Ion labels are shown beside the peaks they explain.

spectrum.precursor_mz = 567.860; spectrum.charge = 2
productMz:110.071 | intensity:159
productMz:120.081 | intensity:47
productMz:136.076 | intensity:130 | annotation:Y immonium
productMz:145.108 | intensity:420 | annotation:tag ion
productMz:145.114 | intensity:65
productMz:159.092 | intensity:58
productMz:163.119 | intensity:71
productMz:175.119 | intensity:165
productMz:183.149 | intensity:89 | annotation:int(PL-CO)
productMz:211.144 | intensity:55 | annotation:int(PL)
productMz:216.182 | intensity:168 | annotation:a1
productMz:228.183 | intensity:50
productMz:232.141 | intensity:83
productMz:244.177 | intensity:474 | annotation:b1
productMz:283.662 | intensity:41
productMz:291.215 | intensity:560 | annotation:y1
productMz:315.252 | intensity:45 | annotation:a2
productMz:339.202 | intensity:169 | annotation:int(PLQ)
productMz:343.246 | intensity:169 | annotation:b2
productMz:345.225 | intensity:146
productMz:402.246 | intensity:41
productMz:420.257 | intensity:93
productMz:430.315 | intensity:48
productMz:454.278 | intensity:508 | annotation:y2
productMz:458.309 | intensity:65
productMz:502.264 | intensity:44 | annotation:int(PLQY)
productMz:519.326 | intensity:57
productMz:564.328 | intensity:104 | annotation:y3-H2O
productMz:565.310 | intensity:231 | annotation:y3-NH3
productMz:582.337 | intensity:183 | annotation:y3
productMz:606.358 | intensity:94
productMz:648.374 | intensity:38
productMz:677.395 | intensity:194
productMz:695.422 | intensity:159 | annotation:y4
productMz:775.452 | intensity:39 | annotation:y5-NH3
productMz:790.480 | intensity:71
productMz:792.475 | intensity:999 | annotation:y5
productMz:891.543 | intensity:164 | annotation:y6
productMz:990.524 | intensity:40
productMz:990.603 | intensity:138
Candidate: [iTRAQ4plex]-VVPLQYK[iTRAQ4plex]
Confidence: secure, 99%
Other candidates: none close
Chemical formula: C49[13C]6H91N11[15N]2O12
Share of listed intensity explained: 73%
Backbone bonds with an ion: 6 of 6
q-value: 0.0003
Protein: Beta-galactosidase-1-like protein 2 (Glb1l2, Q3UPY5)
Protein's organism: Mus musculus
Neutral mass: 1133.705 Da
Residues whose order the peaks leave open: none

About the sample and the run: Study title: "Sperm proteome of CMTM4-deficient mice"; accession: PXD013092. Sample source (organism): Mus musculus. Conditions of this sample: material: sperm; itraq mix: Cmtm4 knockout and wild type. Protease: trypsin. The instrument in this experiment was Q Exactive.